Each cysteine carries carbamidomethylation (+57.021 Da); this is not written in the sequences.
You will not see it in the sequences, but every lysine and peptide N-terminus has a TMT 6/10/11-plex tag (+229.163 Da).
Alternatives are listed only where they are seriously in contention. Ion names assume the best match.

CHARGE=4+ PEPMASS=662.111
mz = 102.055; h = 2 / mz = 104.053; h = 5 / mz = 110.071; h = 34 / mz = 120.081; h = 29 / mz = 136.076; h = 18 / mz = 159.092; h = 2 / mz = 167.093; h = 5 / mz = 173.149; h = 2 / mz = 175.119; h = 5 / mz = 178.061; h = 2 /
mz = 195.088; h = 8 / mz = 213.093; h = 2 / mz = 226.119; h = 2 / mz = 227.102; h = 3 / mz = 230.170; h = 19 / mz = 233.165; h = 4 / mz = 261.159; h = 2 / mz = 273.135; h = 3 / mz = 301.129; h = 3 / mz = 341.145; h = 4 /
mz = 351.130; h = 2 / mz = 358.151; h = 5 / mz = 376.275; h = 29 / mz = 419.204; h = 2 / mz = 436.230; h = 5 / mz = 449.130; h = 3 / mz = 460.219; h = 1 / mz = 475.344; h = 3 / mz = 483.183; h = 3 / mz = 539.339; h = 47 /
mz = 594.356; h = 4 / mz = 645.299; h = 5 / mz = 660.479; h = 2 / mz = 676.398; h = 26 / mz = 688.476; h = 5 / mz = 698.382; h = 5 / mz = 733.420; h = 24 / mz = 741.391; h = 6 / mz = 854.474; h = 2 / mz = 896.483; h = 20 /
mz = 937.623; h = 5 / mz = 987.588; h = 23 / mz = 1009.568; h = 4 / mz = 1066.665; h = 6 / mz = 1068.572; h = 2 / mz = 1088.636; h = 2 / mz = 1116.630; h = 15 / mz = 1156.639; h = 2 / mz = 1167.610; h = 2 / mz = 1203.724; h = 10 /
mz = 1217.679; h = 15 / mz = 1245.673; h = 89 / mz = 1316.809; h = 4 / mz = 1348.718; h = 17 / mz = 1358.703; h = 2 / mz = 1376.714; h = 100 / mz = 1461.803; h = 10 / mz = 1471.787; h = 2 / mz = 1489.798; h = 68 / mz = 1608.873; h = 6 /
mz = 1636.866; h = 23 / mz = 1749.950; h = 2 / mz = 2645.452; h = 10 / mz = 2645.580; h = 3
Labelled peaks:
102.06 immonium E
104.05 immonium M
110.07 immonium H
120.08 immonium F
136.08 immonium Y
167.09 int. GH-CO
195.09 int. GH
230.17 cleaved tag
233.17 int. LF-CO
261.16 int. LF
273.14 int. HY-CO
301.13 int. HY
358.15 int. YGH
376.28 y1
539.34 y2
660.48 a2
676.40 y3
688.48 b2
733.42 y4
896.48 y5
987.59 b5
1009.57 y6
1088.64 a6
1116.63 b6
1156.64 y7
1217.68 a7
1245.67 b7
1348.72 a8
1358.70 b8-H2O
1376.71 b8
1461.80 a9
1471.79 b9-H2O
1489.80 b9
1608.87 a10
1636.87 b10
1749.95 b11
ID: TKPSDEEMLFIYGHYK
Confidence: confident, 99%
Modified residues: only the fixed ones
Calculated mass: 2644.4179 Da
Matched intensity: 87%
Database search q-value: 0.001
From protein: Acyl-CoA-binding protein (DBI, P07108)
Position in protein: 18-33
Species: Homo sapiens
Order not shown by the fragments: T1-K2, P3-D5

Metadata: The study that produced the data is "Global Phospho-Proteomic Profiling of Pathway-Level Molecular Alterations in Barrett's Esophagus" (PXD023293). Taxonomy: Homo sapiens. Sample conditions: material: esophageal biopsy; multiplexed: Barrett's esophagus, paired adjacent normal and non-Barrett's control biopsies. The protein sample was treated with trypsin for digestion. Recorded on Q Exactive HF-X. Multiply charged fragments may be listed at their singly charged m/z, since the data were charge-deconvoluted.